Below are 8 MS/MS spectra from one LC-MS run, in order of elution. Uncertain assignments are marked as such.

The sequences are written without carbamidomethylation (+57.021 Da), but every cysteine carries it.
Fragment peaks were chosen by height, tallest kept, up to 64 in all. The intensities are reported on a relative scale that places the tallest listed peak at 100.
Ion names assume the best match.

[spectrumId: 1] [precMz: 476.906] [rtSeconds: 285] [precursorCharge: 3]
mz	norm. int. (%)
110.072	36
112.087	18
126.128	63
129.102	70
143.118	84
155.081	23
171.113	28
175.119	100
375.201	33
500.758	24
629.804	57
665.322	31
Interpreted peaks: y1 +R = 175.119 | y3 +AE = 375.201 | y8 2+ = 500.758 | y10 2+ +EE = 629.804 | y11 2+ +A = 665.322 | b2 +VA = 171.113 | a2 = 143.118 | imm(R-NH3) = 112.087
Peptide candidates:
1) VAEEKERPN[Deamidated]AER, probability 0.85
Molecular formula: C58H97N19O23

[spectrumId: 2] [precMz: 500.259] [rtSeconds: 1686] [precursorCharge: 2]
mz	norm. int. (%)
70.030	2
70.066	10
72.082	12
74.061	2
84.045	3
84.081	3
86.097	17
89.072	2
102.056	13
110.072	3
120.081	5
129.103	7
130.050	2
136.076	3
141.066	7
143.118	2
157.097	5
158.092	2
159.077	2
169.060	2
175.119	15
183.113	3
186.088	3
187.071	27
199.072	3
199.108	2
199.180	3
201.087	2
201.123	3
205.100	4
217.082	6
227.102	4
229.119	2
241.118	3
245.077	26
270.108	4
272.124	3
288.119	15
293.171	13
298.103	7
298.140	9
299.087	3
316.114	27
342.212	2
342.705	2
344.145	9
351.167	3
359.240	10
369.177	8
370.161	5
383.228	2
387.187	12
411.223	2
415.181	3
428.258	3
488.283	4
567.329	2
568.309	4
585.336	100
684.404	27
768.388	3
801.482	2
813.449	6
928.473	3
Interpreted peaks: y1 +R = 175.119 | y3 +AI = 359.240 | y4 +E = 488.283 | y5 +P = 585.336 | y5 2+ = 293.171 | y6 +V = 684.404 | y6 2+ = 342.705 | y7 +E = 813.449 | y8 +N[Deamidated] = 928.473 | b2 +AN[Deamidated] = 187.071 | b3 +E = 316.114 | b4 +V = 415.181 | y1-NH3 = 158.092 | y3-NH3 = 342.212 | y5-H2O = 567.329 | y5-NH3 = 568.309 | b2-H2O = 169.060 | b3-H2O = 298.103 | b3-NH3 = 299.087 | a2 = 159.077 | a3 = 288.119 | a4 = 387.187 | PE-CO internal = 199.108 | EA internal = 201.087 | EV-CO internal = 201.123 | N[Deamidated]E-CO internal = 217.082 | PE internal = 227.102 | EV internal = 229.119 | N[Deamidated]E internal = 245.077 | PEA internal = 298.140 | N[Deamidated]EV internal = 344.145 | PEAI internal = 411.223 | imm(P) = 70.066 | imm(V) = 72.082 | imm(E-H2O) = 84.045 | imm(L/I) = 86.097 | imm(E) = 102.056
Peptide candidates:
1) AN[Deamidated]EVPEAIR, probability 0.99
Molecular formula: C42H70N12O16

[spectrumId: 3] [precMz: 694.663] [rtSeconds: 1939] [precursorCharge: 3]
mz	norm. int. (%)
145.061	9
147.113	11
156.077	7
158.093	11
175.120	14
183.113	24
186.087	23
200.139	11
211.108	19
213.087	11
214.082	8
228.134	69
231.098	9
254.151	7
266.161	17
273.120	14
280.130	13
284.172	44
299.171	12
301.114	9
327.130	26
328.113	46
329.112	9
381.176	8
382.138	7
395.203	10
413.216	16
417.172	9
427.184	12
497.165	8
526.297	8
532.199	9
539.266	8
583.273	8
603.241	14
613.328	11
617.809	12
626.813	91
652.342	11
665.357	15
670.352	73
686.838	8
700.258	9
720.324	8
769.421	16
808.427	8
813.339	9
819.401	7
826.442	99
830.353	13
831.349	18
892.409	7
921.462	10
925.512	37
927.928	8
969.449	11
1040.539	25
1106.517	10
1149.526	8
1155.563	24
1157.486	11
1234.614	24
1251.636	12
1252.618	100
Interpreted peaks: y1 +K = 147.113 | y2 +H = 284.172 | y3 +E = 413.216 | y4 +I = 526.297 | y5 +S = 613.328 | y6 +G = 670.352 | y7 +V = 769.421 | y8 +G = 826.442 | y9 +V = 925.512 | y10 +D = 1040.539 | y11 +N[Deamidated] = 1155.563 | y12 +P = 1252.618 | y12 2+ = 626.813 | y18 2+ = 892.409 | y19 2+ +A = 927.928 | b2 +IN = 228.134 | b3 +A = 299.171 | y2-H2O = 266.161 | y3-H2O = 395.203 | y6-H2O = 652.342 | y8-H2O = 808.427 | y12-H2O = 1234.614 | y12-H2O 2+ = 617.809 | b2-NH3 = 211.108 | b9-NH3 = 813.339 | a2 = 200.139 | GS internal = 145.061 | NA-CO internal = 158.093 | NA internal = 186.087 | PN[Deamidated] internal = 213.087 | SGQ internal = 273.120 | NAD internal = 301.114 | PN[Deamidated]D internal = 328.113 | PN[Deamidated]DV internal = 427.184 | PN[Deamidated]DVGV internal = 583.273
Peptide candidates:
1) INADGSSGQPN[Deamidated]DVGVGSIEHK, probability 0.99
Molecular formula: C85H136N26O35

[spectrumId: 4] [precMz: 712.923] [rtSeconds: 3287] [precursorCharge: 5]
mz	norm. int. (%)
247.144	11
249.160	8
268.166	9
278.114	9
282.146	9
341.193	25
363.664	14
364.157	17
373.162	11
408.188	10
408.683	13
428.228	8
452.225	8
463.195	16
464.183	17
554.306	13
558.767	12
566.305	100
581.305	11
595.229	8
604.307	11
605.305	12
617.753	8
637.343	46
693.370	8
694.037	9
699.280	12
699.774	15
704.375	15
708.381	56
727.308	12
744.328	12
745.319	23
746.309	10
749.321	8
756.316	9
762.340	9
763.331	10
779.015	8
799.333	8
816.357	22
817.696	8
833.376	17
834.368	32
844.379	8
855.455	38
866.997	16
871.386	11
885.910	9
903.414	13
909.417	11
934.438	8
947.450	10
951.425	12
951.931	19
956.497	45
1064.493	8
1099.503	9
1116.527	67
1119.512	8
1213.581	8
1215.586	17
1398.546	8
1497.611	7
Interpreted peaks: y3 +HGK = 341.193 | y5 +PQ = 566.305 | y6 +A = 637.343 | y7 +A = 708.381 | y8 +F = 855.455 | y8 2+ = 428.228 | y9 +T = 956.497 | y10 +C = 1116.527 | y10 2+ = 558.767 | y11 +V = 1215.586 | y23 3+ = 871.386 | b2 +YN = 278.114 | b4 +N[Deamidated]A = 464.183 | b7 +PTT = 763.331 | b8 +A = 834.368 | b9 +L = 947.450 | y4-NH3 = 452.225 | y10-NH3 = 1099.503 | y18-H2O 2+ = 951.931 | b7-H2O = 745.319 | b8-H2O = 816.357 | b13-H2O 2+ = 762.340 | YDCR internal = 595.229
Peptide candidates:
1) YNN[Deamidated]APTTALYDCRPYAGGNNEVCTFAAPQHGK with an M+2 precursor, probability 0.30
2) YNNAPTTALYDCRPYAGGN[Deamidated]NEVCTFAAPQHGK with an M+2 precursor, probability 0.25
3) YNNAPTTALYDCRPYAGGNN[Deamidated]EVCTFAAPQHGK with an M+2 precursor, probability 0.25
4) YN[Deamidated]NAPTTALYDCRPYAGGNNEVCTFAAPQHGK with an M+2 precursor, probability 0.05

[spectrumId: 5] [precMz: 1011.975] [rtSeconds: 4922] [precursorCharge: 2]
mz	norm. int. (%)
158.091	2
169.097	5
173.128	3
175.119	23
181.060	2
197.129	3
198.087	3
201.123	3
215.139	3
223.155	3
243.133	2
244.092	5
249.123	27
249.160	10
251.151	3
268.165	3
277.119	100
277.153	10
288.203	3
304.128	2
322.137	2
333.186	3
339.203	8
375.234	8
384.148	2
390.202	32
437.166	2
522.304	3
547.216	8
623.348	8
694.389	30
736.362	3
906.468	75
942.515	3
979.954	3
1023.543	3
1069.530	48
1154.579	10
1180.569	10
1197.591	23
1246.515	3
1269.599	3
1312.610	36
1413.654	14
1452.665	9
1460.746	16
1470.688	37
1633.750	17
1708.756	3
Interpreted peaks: y1 +R = 175.119 | y2 +L = 288.203 | y3 +S = 375.234 | y4 +F = 522.304 | y5 +T = 623.348 | y6 +A = 694.389 | y8 +PD = 906.468 | y9 +Y = 1069.530 | y10 +Q = 1197.591 | y11 +N[Deamidated] = 1312.610 | y12 +T = 1413.654 | y13 +G = 1470.688 | y14 +Y = 1633.750 | b2 +FE = 277.119 | b3 +I = 390.202 | y1-NH3 = 158.091 | y10-NH3 = 1180.569 | y13-H2O = 1452.665 | a2 = 249.123 | SL-CO internal = 173.128 | SL internal = 201.123 | EI-CO internal = 215.139 | EI internal = 243.133 | N[Deamidated]Q internal = 244.092 | IY-CO internal = 249.160 | IY internal = 277.153 | YGT-H2O internal = 304.128 | YGT internal = 322.137 | YGTN[Deamidated] internal = 437.166
Peptide candidates:
1) FEIYGTN[Deamidated]QYPDATFSLR, probability 0.99
Molecular formula: C93H131N21O30

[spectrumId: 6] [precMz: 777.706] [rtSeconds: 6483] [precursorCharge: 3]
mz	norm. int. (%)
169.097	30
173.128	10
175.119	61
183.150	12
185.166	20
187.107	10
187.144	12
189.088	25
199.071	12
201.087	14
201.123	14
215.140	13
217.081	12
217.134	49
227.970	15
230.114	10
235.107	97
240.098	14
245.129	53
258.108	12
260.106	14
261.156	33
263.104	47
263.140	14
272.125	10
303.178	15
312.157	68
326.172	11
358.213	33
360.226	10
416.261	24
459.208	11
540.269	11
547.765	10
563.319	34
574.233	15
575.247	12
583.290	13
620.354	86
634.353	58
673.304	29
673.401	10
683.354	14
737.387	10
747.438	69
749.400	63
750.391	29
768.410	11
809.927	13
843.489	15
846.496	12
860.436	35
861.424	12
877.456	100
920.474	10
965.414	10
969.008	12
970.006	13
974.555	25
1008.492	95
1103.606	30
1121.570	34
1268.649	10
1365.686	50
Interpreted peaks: y1 +R = 175.119 | y2 +Q = 303.178 | y3 +L = 416.261 | y5 +GF = 620.354 | y6 +E = 749.400 | y7 +Q = 877.456 | y8 +M = 1008.492 | y9 +L = 1121.570 | y10 +F = 1268.649 | y11 +P = 1365.686 | y11 2+ = 683.354 | b2 +DT = 217.081 | b4 +IE = 459.208 | b5 +D = 574.233 | b6 +V = 673.304 | b8 +YE = 965.414 | y7-NH3 = 860.436 | b2-H2O = 199.071 | b3-H2O = 312.157 | a2 = 189.088 | TI-CO internal = 187.144 | TI internal = 215.140 | PF-CO internal = 217.134 | QE-CO internal = 230.114 | QE-H2O internal = 240.098 | PF internal = 245.129 | QE internal = 258.108 | MQ internal = 260.106 | VY internal = 263.140 | PFL internal = 358.213
Peptide candidates:
1) DTIEDVYEPFLMQEGFLQR with an M+1 precursor, probability 0.99
Molecular formula: C105H156N24O34S

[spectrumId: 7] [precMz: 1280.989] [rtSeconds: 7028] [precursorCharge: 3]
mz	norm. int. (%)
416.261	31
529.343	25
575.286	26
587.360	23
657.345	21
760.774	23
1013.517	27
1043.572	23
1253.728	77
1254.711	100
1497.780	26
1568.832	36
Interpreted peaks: y4 = 416.261 | y5 +I = 529.343 | y10 = 1043.572 | y12 +PI = 1253.728 | y14 +DE = 1497.780 | y15 +A = 1568.832 | b5 = 657.345 | b9 = 1013.517
Peptide candidates:
1) RQQMIEGVAEVDDQLGELFLADEPISNEALIAAVR with an M+1 precursor, probability 0.60

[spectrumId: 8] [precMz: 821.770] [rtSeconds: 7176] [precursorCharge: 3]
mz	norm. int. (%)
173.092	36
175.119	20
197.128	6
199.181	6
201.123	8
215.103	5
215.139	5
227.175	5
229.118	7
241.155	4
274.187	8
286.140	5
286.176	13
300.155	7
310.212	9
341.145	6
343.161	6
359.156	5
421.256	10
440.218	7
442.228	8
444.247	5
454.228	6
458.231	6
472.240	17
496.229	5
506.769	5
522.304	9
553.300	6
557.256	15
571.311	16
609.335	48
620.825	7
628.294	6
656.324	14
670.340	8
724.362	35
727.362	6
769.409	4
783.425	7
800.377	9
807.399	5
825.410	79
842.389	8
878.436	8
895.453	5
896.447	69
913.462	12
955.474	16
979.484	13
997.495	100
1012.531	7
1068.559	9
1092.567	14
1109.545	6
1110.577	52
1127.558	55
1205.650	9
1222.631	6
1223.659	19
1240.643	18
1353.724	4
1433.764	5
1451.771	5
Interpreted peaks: y1 +R = 175.119 | y2 +V = 274.187 | y3 +F = 421.256 | y4 +T = 522.304 | y5 +S = 609.335 | y6 +D = 724.362 | y7 +T = 825.410 | y8 +A = 896.447 | y9 +T = 997.495 | y10 +L = 1110.577 | y11 +L = 1223.659 | y13 +DI = 1451.771 | b2 +TA = 173.092 | b3 +L = 286.176 | b5 +N[Deamidated]A = 472.240 | b6 +V = 571.311 | b9 +GGD = 800.377 | b10 +L = 913.462 | b11 +V = 1012.531 | b12 +D = 1127.558 | b13 +I = 1240.643 | b14 +L = 1353.724 | y7-H2O = 807.399 | y8-H2O = 878.436 | y8-NH3 2+ = 440.218 | y9-H2O = 979.484 | y10-H2O = 1092.567 | y11-H2O = 1205.650 | y13-H2O = 1433.764 | b5-H2O = 454.228 | b6-H2O = 553.300 | b10-H2O = 895.453 | b12-H2O = 1109.545 | b13-H2O = 1222.631 | a5 = 444.247 | LT-H2O internal = 197.128 | IL-CO internal = 199.181 | LN[Deamidated]-CO internal = 201.123 | VD internal = 215.103 | LT internal = 215.139 | IL internal = 227.175 | LN[Deamidated] internal = 229.118 | N[Deamidated]AV internal = 286.140 | ALN[Deamidated] internal = 300.155 | N[Deamidated]AVG internal = 343.161
Peptide candidates:
1) TALN[Deamidated]AVGGDLVDILLTATDSTFVR, probability 0.98
Molecular formula: C108H179N27O38

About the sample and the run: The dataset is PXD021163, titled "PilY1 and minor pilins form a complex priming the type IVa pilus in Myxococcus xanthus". The sample originates from Myxococcus xanthus DK 1622. Digestion was done with trypsin. These spectra were measured on Q Exactive.